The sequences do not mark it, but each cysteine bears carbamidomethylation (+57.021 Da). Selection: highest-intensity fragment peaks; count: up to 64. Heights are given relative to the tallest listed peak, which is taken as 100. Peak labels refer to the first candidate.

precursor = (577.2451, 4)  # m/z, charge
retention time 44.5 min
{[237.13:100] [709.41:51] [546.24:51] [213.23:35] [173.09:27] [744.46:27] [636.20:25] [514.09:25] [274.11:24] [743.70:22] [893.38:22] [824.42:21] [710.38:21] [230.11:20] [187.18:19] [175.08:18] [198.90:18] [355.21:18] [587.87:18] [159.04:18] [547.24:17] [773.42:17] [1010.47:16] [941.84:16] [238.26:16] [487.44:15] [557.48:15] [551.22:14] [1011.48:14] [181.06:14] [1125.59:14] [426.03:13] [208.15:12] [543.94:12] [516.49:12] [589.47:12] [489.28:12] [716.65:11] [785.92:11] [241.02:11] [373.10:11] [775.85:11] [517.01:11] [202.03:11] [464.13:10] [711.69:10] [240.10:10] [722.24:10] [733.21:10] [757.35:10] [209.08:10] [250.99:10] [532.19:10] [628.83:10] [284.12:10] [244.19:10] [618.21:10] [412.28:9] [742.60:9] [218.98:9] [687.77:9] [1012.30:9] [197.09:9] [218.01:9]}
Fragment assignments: 159.04: immonium W, 175.08: y1, 181.06: y2^2, 213.23: b3^2, 237.13: a2, 355.21: y5^2, 489.28: y3, 546.24: y4, 547.24: y4 M+1, 709.41: y5, 710.38: y5 M+1, 742.60: y11^2, 824.42: y6, 893.38: y13^2, 1010.47: y7, 1125.59: y8
Sequences that fit: {"TYCPDWDDKDWDYGKWR": 0.99}
Monoisotopic mass: 2304.9535 Da
Mass error: -0.9 ppm
Share of listed intensity explained: 40%
Backbone bonds with an ion: 11 of 16
Protein's organism: Homo sapiens
Precursor neutral mass: 2304.951 Da
Residues the ladder does not order: T1-C3, D5-W6, D7-K9

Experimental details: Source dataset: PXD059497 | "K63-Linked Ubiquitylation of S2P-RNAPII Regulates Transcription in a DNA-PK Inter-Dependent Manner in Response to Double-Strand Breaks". Biological source: Homo sapiens. Proteolysis: trypsin. Acquired on Orbitrap Fusion Lumos with HCD. Fragment m/z values are accurate only to about 0.5.